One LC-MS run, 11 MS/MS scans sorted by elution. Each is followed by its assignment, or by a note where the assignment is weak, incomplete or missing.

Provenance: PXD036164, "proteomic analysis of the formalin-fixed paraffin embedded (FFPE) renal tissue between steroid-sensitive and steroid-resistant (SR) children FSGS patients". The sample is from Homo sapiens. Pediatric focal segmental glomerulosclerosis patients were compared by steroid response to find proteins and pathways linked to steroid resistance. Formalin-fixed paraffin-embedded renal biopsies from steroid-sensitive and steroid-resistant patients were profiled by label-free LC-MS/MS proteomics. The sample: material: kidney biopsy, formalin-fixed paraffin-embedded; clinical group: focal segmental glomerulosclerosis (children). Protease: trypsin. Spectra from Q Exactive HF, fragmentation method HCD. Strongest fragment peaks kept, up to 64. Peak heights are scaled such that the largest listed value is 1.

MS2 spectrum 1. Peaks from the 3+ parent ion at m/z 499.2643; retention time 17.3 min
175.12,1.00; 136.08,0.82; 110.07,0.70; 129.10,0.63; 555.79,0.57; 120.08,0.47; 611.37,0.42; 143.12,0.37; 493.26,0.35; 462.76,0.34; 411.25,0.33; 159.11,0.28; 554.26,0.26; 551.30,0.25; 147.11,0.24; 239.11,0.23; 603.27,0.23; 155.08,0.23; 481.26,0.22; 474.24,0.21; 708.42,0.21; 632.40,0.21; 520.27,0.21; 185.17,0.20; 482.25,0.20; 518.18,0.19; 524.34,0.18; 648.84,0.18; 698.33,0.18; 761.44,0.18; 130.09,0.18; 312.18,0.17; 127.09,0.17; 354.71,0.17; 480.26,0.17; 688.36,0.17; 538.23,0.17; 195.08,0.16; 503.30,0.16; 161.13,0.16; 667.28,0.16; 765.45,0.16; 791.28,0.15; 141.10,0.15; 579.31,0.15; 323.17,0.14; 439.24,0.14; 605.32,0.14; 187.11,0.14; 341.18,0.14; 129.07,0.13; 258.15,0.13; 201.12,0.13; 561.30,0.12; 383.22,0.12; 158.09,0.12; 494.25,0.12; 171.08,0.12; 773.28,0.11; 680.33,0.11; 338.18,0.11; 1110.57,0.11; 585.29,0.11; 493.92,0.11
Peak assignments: y1 +K 147.11; y5 632.40; y6 +E 761.44; y7²⁺ +Y 462.76; y8²⁺ +D 520.27; y9 +A 1110.57; y9²⁺ 555.79; y10²⁺ +V 605.32; y11²⁺ +S 648.84; y1-H2O 129.10; y1-NH3 130.09; b6-H2O 554.26; prec-H2O³⁺ 493.26; imm(Y) 136.08
Call: QASVADYEETVK(me2)K (highly likely, 85%)
Theoretical neutral mass: 1494.7566 Da
Intensity explained: 30%
Backbone bonds with an ion: 8 of 12
Protein match: Alpha-aminoadipic semialdehyde dehydrogenase (ALDH7A1, P49419)
Position in protein: 82-94

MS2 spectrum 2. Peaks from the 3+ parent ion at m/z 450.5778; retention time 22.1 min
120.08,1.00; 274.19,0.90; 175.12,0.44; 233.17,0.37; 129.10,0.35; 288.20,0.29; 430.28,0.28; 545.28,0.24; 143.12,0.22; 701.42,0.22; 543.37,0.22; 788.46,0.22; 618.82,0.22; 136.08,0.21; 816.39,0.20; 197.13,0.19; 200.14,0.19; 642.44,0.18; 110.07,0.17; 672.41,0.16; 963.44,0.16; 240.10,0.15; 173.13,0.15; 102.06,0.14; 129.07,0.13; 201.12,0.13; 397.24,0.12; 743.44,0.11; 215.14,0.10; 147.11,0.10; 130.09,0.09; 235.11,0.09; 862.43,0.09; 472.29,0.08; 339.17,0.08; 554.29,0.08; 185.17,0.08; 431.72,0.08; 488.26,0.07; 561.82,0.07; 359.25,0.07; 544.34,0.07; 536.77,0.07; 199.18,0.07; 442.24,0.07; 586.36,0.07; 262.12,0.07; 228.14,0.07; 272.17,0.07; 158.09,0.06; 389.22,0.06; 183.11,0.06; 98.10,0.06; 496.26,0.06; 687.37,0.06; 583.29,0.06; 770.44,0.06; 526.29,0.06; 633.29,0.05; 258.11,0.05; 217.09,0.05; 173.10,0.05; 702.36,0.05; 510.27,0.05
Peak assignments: y1 +R 175.12; y2 +V 274.19; y3 +D 389.22; y5 +ED 633.29; y7 +SK(me) 862.43; y7²⁺ 431.72; y8²⁺ +L 488.26; y9²⁺ +N 545.28; y10²⁺ +F 618.82; y1-NH3 158.09; y9-NH3²⁺ 536.77; a2 233.17; imm(E) 102.06; imm(F) 120.08
Call: LFNLSK(me)EDDVR (highly likely, 85%)
Theoretical neutral mass: 1348.6987 Da
Intensity explained: 39%
Backbone bonds with an ion: 8 of 10
Protein match: Small ribosomal subunit protein eS6 (RPS6, P62753)
Position in protein: 144-154

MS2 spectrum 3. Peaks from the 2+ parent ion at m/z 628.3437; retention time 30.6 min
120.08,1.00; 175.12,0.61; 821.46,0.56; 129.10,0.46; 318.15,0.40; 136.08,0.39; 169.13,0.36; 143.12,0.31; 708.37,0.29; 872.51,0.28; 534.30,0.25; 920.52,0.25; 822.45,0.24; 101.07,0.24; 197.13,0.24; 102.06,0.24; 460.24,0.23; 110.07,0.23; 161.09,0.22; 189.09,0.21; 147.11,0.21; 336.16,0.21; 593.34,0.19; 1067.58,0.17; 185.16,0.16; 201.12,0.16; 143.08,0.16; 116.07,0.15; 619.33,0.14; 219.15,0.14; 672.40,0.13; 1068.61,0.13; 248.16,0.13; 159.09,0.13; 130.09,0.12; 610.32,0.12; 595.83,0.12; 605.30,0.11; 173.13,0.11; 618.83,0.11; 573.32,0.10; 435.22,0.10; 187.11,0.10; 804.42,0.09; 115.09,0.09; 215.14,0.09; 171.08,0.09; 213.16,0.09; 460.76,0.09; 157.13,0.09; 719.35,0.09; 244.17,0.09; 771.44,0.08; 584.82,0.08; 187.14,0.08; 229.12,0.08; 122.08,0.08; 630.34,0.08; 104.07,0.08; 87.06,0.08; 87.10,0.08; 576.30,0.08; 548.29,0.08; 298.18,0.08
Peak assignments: y1 +R 175.12; y4 +EFK(me) 593.34; y5 +D 708.37; y6 +L 821.46; y7 +V 920.52; y7²⁺ 460.76; y8 +F 1067.58; y8²⁺ 534.30; y9²⁺ +T 584.82; b2 +ST 189.09; b3 +F 336.16; b4 +V 435.22; y6-NH3 804.42; y9-NH3²⁺ 576.30; b2-H2O 171.08; b3-H2O 318.15; a2 161.09; prec-H2O²⁺ 619.33; internal VL-CO 185.16; internal LD-CO 201.12; internal VL 213.16; internal LD 229.12; imm(E) 102.06; imm(F) 120.08
Call: STFVLDEFK(me)R (more likely than not, 65%); or STFVLDE(me)FKR (less likely, 25%)
Localization is not certain.
Protein match: Elongation factor 1-gamma (EEF1G, P26641)
Position in protein: 286-295

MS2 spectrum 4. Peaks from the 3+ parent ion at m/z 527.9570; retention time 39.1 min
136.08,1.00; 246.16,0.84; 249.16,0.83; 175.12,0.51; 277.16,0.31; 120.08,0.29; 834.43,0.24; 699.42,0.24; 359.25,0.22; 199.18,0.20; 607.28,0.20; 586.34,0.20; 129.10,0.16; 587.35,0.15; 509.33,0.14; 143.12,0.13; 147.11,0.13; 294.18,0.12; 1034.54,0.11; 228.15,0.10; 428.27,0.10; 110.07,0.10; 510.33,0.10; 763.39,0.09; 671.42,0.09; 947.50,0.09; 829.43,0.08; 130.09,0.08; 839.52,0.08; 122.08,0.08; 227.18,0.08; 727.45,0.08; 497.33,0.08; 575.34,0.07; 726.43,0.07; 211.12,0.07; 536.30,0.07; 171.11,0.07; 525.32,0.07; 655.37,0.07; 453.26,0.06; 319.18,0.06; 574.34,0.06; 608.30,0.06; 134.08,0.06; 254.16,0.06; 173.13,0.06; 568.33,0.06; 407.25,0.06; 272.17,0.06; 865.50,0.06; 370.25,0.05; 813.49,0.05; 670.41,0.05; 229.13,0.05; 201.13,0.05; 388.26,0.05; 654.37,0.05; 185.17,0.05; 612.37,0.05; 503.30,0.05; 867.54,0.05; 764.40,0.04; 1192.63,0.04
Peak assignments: y1 +R 175.12; y2 +A 246.16; y3 +I 359.25; y5 +PC(triox) 607.28; y6 +R 763.39; y7 +A 834.43; y8 +L 947.50; y9 +S 1034.54; y11 +GT 1192.63; b2 +YL 277.16; y2-H2O 228.15; y2-NH3 229.13; a2 249.16; internal LG-CO 143.12; internal LG 171.11; internal SL-CO 173.13; internal LL-CO 199.18; internal SL 201.13; internal LL 227.18; imm(Y) 136.08
Call: YLLGTSLARPC(triox)IAR (highly likely, 85%)
Theoretical neutral mass: 1580.8345 Da
Intensity explained: 58%
Backbone bonds with an ion: 10 of 13
Protein match: Argininosuccinate synthase (ASS1, P00966)
Position in protein: 87-100

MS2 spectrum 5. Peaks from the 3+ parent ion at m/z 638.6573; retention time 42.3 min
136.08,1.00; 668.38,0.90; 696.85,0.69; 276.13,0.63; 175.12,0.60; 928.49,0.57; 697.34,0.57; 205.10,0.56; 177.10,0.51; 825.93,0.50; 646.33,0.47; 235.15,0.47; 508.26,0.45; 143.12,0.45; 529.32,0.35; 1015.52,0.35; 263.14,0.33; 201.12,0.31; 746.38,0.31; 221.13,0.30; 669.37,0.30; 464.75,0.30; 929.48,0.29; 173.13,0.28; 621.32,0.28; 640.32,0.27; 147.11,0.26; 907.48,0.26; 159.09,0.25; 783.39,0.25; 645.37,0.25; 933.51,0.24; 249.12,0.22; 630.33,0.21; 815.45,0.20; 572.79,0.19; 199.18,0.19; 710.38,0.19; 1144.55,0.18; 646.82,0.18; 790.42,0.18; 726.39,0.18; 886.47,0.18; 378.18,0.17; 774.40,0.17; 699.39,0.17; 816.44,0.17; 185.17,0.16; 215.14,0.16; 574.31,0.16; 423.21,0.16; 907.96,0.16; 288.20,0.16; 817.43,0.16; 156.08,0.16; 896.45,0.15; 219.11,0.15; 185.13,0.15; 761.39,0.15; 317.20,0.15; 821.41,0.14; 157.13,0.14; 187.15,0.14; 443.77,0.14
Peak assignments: y1 +R 175.12; y3 +AA 317.20; y6 +AK(me)D 645.37; y9 +PAD 928.49; y9²⁺ 464.75; y10 +S 1015.52; y10²⁺ 508.26; y11 +E 1144.55; y11²⁺ 572.79; y12²⁺ +F 646.33; y13²⁺ +T 696.85; y14²⁺ +V 746.38; b2 +GF 205.10; b3 +A 276.13; b4 +F 423.21; a2 177.10
Call: GFAFVTFESPADAK(me)DAAR (more likely than not, 65%); or GFAFVTFESPADAKD(me)AAR (less likely, 20%)
Localization is not certain.

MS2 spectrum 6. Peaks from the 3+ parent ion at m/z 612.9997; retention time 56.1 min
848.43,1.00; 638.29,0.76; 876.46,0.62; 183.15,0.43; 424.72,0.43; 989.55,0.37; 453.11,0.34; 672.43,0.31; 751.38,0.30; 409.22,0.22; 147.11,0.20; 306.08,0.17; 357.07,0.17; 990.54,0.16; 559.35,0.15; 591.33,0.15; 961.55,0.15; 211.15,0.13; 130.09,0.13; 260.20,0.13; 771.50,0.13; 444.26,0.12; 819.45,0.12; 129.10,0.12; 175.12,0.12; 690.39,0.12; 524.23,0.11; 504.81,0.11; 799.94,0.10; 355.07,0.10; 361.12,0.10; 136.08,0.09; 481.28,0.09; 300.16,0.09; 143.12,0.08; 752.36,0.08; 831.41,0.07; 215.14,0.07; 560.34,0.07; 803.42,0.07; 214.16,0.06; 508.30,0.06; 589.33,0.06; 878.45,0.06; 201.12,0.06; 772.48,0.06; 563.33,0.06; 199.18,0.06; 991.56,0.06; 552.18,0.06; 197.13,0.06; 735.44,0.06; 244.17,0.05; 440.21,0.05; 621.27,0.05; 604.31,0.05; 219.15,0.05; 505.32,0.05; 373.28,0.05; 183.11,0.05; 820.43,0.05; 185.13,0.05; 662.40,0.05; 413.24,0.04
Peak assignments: y1 +R 175.12; y3 +FS 409.22; y5 +ND 638.29; y6 +I 751.38; y7 +P 848.43; y7²⁺ 424.72; b3 +TWK(me2) 444.26; b4 +F 591.33; b5 +V 690.39; b6 +E 819.45; b7 +G 876.46; b8 +L 989.55; y5-NH3 621.27; y7-NH3 831.41; a8 961.55; internal LP-CO 183.15; internal LP 211.15; internal EGL 300.16; internal PIND 440.21
Call: TWK(me2)FVEGLPINDFSR (highly likely, 85%)
Theoretical neutral mass: 1835.9570 Da
Intensity explained: 55%
Backbone bonds with an ion: 10 of 14
Protein match: Malate dehydrogenase, cytoplasmic (MDH1, P40925)
Position in protein: 296-310

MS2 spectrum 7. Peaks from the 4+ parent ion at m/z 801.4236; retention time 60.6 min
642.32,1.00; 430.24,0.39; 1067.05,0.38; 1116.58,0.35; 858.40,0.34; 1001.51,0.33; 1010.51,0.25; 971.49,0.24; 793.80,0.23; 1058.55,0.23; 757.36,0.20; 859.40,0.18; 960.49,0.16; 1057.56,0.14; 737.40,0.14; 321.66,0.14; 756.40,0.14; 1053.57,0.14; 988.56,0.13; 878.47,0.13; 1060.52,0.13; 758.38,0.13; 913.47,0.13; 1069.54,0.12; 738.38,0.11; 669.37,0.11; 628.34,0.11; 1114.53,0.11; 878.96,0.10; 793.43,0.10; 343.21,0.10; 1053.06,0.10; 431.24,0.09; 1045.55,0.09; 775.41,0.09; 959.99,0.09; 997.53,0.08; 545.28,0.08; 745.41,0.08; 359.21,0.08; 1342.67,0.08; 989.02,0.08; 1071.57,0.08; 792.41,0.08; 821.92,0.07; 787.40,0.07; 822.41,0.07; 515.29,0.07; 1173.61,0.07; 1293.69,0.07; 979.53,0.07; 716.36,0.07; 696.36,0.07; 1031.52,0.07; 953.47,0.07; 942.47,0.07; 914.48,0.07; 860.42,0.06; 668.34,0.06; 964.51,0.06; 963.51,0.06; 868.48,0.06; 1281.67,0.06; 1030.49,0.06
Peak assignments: y3 +PSR 359.21; y4 +A 430.24; y5 +D 545.28; y6 +P 642.32; y6²⁺ 321.66; y7 +D 757.36; y8 +T 858.40; y9 +L 971.49; b6 669.37; b7 +S 756.40; b8 +W 942.47; b10 +DG 1114.53; b12 +LD 1342.67; b15²⁺ +SGK(me2) 821.92; b17²⁺ +LY 959.99; b18²⁺ +T 1010.51; b19²⁺ +L 1067.05; b20²⁺ +V 1116.58; y9-H2O 953.47; y16-H2O²⁺ 878.47; y16-NH3²⁺ 878.96; y18-H2O²⁺ 979.53; b7-H2O 738.38; b18-H2O²⁺ 1001.51; b19-NH3²⁺ 1058.55; a8 914.48; b17²⁺ 13C 960.49
Call: NRPTSISWDGLDSGK(me2)LYTLVLTDPDAPSR (more likely than not, 80%)

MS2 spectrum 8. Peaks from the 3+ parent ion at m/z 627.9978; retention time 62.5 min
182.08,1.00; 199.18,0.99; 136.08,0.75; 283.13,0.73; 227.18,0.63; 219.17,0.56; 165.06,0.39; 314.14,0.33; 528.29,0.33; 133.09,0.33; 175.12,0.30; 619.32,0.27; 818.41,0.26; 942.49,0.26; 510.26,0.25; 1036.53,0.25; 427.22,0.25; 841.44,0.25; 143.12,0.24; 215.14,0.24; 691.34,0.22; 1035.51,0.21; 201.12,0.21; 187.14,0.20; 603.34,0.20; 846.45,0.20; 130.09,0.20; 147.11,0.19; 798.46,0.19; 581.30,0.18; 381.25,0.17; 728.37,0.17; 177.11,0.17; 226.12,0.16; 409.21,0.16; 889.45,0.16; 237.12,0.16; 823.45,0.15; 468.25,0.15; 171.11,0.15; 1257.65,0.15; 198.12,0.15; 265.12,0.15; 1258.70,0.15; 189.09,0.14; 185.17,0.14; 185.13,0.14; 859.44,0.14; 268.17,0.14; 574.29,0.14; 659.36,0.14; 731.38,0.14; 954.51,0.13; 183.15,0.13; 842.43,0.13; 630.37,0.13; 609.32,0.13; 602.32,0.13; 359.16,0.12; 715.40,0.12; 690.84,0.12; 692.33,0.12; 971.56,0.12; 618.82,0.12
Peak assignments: y1 +K 147.11; y5 603.34; y6 +Q 731.38; y7 +S 818.41; y8 +A 889.45; y9 +F 1036.53; b2 +IT 215.14; b6 619.32; b8 +VQ 846.45; y1-NH3 130.09; y9-NH3²⁺ 510.26; y10-NH3²⁺ 574.29; a2 187.14
Call: ITGEAFVQFASQELAE(me)K (about even, 45%); or ITGEAFVQFASQE(me)LAEK (about even, 40%)
Localization is not certain.
Protein match: Heterogeneous nuclear ribonucleoprotein F (HNRNPF, P52597)
Position in protein: 151-167

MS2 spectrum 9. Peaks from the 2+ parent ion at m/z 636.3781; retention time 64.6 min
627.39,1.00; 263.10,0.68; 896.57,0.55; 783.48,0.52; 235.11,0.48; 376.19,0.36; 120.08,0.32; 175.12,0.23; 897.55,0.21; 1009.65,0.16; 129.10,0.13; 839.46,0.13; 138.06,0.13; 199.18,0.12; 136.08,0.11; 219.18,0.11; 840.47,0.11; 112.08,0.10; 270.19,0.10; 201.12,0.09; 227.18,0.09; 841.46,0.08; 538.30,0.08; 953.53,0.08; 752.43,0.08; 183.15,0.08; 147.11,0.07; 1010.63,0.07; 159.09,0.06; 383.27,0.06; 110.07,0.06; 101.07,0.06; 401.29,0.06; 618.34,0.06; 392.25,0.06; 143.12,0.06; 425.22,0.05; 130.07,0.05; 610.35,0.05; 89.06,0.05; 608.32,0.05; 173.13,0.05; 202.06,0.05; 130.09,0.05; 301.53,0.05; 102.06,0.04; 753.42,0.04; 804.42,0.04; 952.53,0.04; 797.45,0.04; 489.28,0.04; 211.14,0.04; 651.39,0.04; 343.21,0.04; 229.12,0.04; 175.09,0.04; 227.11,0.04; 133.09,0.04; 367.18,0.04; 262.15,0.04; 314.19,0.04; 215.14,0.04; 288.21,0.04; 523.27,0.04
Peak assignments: y1 +R 175.12; y2 +L 288.21; y3 +L 401.29; y5 +PE 627.39; y5²⁺ 314.19; y6 +K(fo) 783.48; y6²⁺ 392.25; y7 +L 896.57; y8 +L 1009.65; b2 +DF 263.10; b3 +L 376.19; b4 +L 489.28; y5-NH3 610.35; a2 235.11; internal LL-CO 199.18; internal LL 227.18; internal LLK(fo) 383.27; imm(E) 102.06; imm(F) 120.08
Call: DFLLK(fo)PELLR (highly likely, 90%)
Theoretical neutral mass: 1270.7285 Da
Intensity explained: 62%
Backbone bonds with an ion: 7 of 9

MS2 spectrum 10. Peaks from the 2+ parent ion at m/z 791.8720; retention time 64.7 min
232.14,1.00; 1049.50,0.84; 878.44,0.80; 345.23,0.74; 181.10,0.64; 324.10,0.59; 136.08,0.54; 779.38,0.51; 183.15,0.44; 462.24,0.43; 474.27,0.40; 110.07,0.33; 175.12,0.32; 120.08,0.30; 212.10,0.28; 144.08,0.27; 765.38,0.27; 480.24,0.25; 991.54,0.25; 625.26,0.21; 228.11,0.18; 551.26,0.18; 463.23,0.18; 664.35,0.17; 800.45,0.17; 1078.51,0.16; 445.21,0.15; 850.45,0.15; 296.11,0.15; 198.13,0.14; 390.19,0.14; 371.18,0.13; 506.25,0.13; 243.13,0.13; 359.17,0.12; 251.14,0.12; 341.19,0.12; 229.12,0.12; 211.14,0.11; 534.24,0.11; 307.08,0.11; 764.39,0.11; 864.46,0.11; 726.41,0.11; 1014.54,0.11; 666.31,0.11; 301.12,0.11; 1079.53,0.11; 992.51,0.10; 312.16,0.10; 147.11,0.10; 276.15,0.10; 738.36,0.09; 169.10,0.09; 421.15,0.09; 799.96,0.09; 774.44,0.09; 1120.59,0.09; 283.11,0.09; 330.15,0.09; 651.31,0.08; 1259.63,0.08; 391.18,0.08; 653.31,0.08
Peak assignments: y1 +R 175.12; y2 +G 232.14; y3 +L 345.23; y4 +E 474.27; y5 +C(triox) 625.26; y9 1049.50; y11 +PI 1259.63; b2 +YC(cam) 324.10; b3 +P 421.15; b4 +I 534.24; a2 296.11; internal PDV 312.16; internal C(cam)PI 371.18; imm(Y) 136.08
Call: YC(cam)PIPDVLC(triox)ELGR (highly likely, 90%)
Theoretical neutral mass: 1581.7167 Da
Intensity explained: 36%
Backbone bonds with an ion: 8 of 12
Protein match: Peroxisomal bifunctional enzyme (EHHADH, Q08426)
Position in protein: 558-570

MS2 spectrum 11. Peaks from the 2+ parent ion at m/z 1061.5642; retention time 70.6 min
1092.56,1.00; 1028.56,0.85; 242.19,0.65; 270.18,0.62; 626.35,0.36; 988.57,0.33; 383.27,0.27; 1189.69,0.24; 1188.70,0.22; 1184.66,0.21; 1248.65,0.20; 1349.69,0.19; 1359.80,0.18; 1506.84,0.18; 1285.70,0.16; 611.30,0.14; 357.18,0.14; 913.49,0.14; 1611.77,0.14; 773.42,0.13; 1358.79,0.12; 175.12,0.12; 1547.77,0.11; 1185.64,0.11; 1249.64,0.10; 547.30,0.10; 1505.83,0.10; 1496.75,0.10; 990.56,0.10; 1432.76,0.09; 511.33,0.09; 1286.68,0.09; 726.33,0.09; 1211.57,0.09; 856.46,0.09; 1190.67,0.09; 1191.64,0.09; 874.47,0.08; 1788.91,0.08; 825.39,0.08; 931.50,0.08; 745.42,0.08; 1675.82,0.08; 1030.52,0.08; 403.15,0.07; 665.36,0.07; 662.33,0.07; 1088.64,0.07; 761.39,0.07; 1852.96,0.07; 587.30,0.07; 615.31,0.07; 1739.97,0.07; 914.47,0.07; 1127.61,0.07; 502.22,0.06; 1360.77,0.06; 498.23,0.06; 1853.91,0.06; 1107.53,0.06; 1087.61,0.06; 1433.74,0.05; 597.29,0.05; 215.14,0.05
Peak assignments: y1 +R 175.12; y5 611.30; y6 +D 726.33; y7 +V 825.39; y10 +PAV 1092.56; y11 +V 1191.64; y12 +G 1248.65; y13 +T 1349.69; y14 +F 1496.75; y15 +D 1611.77; y17 +LQ 1852.96; b2 +(cam)-VI 270.18; b3 +L 383.27; b4 +Q 511.33; b5 +D 626.35; b6 +F 773.42; b7 +T 874.47; b8 +G 931.50; b10 +VP 1127.61; y5-CH4SO 547.30; y6-CH4SO 662.33; y10-CH4SO 1028.56; y11-H2O²⁺ 587.30; y12-CH4SO 1184.66; y13-CH4SO 1285.70; b7-H2O 856.46; b8-H2O 913.49; b8-NH3 914.47; a2 242.19; internal LQD 357.18
Call: (cam)-VILQDFTGVPAVVDFAAM(ox)R (more likely than not, 75%)